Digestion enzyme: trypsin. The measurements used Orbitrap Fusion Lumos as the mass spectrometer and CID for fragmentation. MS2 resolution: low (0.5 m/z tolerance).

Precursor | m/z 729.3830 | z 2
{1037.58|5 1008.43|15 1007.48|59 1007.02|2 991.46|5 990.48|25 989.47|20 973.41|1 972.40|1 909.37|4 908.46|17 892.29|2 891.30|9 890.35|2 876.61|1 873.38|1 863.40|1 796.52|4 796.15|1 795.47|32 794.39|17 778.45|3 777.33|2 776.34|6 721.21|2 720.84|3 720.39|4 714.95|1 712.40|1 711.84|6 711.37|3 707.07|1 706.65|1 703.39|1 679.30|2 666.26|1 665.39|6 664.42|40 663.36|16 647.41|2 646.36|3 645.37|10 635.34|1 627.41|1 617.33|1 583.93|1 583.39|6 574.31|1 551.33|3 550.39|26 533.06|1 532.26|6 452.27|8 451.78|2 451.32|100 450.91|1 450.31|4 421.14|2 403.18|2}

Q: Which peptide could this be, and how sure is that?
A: EYQELMNVK(+304.21) - 0.99

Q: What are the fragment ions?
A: [(451.32, "y(1)+"), (1007.48, "b(8)+"), (664.42, "y(3)+"), (795.47, "y(4)+"), (550.39, "y(2)+"), (990.48, "b(8)-NH3+"), (989.47, "b(8)-H2O+"), (794.39, "b(6)+"), (908.46, "y(5)+ or b(7)+"), (663.36, "b(5)+"), (1008.43, "b(8)+ iso1"), (645.37, "b(5)-H2O+"), (891.30, "b(7)-NH3+"), (583.39, "y(7)++"), (776.34, "b(6)-H2O+"), (532.26, "b(4)-H2O+"), (665.39, "y(3)+ iso1"), (991.46, "b(8)-NH3+ iso1"), (1037.58, "y(6)+"), (720.39, "precursor-H2O++"), (778.45, "y(4)-NH3+"), (551.33, "y(2)+ iso1"), (403.18, "b(3)-H2O+"), (892.29, "b(7)-NH3+ iso1")]

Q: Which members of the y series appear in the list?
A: y1, y2, y3, y4, y6 and y7.

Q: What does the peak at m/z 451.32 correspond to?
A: The peak at m/z 451.32 is assigned to y(1)+, which represents the last residue (K), charge 1+.

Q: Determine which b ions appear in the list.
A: b5, b6 and b8.

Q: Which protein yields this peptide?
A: Keratin, type II cytoskeletal 6A (KRT6A, P02538), residues 447 to 455 (not unique: other genes encoding it, 3).